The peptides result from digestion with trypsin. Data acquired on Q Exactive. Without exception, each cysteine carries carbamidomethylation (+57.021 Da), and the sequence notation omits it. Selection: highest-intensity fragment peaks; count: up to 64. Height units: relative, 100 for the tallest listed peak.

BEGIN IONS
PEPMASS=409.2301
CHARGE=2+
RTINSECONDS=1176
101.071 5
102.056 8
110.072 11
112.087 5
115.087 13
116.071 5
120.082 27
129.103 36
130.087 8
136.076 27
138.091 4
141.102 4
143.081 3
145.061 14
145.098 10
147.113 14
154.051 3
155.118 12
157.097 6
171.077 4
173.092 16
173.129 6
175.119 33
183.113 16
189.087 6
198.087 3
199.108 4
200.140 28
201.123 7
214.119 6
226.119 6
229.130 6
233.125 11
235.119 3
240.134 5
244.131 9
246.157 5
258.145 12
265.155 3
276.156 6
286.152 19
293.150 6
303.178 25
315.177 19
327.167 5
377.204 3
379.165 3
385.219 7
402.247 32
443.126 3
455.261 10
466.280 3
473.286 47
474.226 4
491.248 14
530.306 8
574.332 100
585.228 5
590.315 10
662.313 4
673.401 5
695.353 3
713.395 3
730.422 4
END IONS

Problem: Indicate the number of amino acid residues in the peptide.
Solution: Its length is 9 residues.

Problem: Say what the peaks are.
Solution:
* 175.12 = y1 +R
* 246.16 = y2 +A
* 303.18 = y3 +G
* 402.25 = y4 +V
* 473.29 = y5 +A
* 574.33 = y6 +T
* 673.40 = y7 +V
* 730.42 = y8 +G
* 145.06 = b2 +SG
* 244.13 = b3 +V
* 229.13 = y2-17
* 286.15 = y3-17
* 385.22 = y4-17
* 713.40 = y8-17
* 226.12 = b3-18
* 327.17 = b4-18
* 129.10 = internal GV-28
* 145.10 = internal TA-28
* 157.10 = internal GV
* 173.09 = internal TA
* 173.13 = internal VT-28
* 183.11 = internal VT-18
* 201.12 = internal VT
* 240.13 = internal GVT-18
* 258.15 = internal GVT
* 112.09 = imm R-17

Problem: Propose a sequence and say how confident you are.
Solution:
1. SGVTAVGAR (prob. 0.99)

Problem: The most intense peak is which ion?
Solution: At m/z 574.332: y6, corresponding to the last 6 residues (TAVGAR), charge 1+.

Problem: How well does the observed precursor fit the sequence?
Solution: Calc. m/z 409.2300, error +0.3 ppm.

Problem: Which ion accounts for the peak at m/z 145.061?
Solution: For m/z 145.061, the assignment is b2: the first 2 residues (SG), charge 1+.

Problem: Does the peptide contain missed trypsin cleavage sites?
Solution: None present.